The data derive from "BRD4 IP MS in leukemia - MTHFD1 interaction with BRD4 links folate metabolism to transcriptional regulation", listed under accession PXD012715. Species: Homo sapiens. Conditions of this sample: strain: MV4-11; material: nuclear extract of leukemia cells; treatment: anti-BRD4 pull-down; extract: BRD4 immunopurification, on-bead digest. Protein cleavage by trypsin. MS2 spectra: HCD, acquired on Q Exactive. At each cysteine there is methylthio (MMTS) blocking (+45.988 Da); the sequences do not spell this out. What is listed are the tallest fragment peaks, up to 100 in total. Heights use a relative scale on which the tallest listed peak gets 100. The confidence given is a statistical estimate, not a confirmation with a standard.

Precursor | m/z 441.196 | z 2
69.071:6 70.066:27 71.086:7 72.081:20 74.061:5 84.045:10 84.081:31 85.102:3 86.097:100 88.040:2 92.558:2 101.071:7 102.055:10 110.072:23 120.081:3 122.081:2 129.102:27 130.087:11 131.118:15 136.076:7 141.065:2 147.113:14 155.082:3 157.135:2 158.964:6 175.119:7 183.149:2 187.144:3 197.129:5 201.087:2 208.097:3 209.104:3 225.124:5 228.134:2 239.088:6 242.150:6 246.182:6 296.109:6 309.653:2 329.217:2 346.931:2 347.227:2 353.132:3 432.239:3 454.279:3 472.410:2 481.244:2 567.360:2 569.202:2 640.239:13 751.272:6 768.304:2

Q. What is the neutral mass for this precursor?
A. The neutral mass is 880.377 Da, from (m/z − 1.00728) × 2.

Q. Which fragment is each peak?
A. 147.113 (y1 +K) | 296.109 (y2 +C) | 353.132 (y3 +G) | 569.202 (y5 +ES) | 640.239 (y6 +A) | 768.304 (y7 +Q) | 242.150 (b2 +IQ) | 129.102 (y1-H2O) | 130.087 (y1-NH3) | 751.272 (y7-NH3) | 225.124 (b2-NH3) | 84.045 (imm. E-H2O) | 84.081 (imm. K-NH3) | 86.097 (imm. L/I) | 101.071 (imm. Q) | 102.055 (imm. E)

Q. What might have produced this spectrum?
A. IQAESGCK
Confidence: high